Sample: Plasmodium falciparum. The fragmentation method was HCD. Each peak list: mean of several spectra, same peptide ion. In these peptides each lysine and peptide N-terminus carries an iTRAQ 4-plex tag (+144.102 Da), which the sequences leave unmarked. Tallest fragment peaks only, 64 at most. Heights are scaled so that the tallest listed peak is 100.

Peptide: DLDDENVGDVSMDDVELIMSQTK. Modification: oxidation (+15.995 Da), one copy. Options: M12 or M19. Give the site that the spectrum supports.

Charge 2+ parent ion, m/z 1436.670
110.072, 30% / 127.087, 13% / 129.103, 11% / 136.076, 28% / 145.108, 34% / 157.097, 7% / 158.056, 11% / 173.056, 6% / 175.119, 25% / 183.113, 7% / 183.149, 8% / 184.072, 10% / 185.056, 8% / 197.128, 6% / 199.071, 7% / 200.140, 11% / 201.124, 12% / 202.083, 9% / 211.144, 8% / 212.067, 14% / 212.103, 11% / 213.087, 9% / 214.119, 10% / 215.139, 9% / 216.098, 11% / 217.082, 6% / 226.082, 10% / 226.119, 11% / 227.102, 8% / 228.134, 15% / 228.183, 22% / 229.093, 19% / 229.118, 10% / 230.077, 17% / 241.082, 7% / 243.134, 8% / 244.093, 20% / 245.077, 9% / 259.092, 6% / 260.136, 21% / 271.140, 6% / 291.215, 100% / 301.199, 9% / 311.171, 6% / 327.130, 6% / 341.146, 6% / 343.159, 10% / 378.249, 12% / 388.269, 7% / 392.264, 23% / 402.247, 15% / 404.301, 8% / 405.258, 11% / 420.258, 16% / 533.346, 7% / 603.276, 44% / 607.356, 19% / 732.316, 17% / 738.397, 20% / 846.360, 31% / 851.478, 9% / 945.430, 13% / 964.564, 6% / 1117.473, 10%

The signal assigned to y5 at 738.397, y6 at 851.478 and y7 at 964.564 is compatible with M12 and not with M19. The position is M12, as in DLDDENVGDVSM[+15.9949]DDVELIMSQTK.

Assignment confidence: 99%
Annotation: tag ion (145.108) | b1 (260.136) | int. NVG (271.140) | y1 (291.215) | int. ENV (343.159) | y2 (392.264) | b4 (603.276) | y4 (607.356) | b5 (732.316) | y5 (738.397) | b6 (846.360) | y6 (851.478) | b7 (945.430) | y7 (964.564) | b9 (1117.473)